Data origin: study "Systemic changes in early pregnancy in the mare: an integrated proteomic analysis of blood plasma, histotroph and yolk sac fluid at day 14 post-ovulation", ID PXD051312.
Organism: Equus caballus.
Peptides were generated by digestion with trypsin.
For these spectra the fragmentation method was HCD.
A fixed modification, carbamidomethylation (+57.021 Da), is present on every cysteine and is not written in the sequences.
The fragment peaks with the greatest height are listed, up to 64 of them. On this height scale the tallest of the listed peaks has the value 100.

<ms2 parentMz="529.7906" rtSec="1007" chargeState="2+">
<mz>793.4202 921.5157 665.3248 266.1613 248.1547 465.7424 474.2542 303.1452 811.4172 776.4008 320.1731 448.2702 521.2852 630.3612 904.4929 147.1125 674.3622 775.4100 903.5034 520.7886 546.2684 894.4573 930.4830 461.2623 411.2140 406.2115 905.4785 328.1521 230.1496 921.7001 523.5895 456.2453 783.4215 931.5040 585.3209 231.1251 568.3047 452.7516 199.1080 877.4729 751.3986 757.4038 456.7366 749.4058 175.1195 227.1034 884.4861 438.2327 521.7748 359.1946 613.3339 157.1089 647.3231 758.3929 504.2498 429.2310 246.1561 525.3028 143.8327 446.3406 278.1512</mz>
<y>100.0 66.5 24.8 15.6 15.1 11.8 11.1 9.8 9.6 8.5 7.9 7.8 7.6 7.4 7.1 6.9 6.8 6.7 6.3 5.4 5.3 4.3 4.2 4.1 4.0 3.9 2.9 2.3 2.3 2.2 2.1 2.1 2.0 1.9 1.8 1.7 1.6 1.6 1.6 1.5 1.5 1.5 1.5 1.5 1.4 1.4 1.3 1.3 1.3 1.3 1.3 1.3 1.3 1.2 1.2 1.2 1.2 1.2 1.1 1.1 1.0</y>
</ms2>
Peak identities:
ion	m/z
y1	147.1125
y4	474.2542
y5	630.3612
y6	793.4202
y7	921.5157
y7++	461.2623
b2	266.1613
b3	429.2310
b4	585.3209
b6	811.4172
b6++	406.2115
b7++	456.7366
y2-H2O	230.1496
y3-H2O	359.1946
y4-H2O	456.2453
y5-NH3	613.3339
y6-H2O	775.4100
y6-NH3	776.4008
y7-H2O	903.5034
y7-NH3	904.4929
y7-NH3++	452.7516
b2-H2O	248.1547
b3-H2O	411.2140
b4-NH3	568.3047
b7-H2O	894.4573
a6	783.4215
parent-H2O++	520.7886
parent-NH3++	521.2852
internal PE-CO	199.1080
internal PE	227.1034
internal YR	320.1731
internal PET	328.1521
internal YRPE	546.2684
Possible identities:
1) HKYRPETK - 0.99
Elemental formula: C47H75N15O13
Share of listed intensity explained: 77%
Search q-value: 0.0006
Neutral mass: 1057.567 Da
Order not shown by the fragments: P5-E6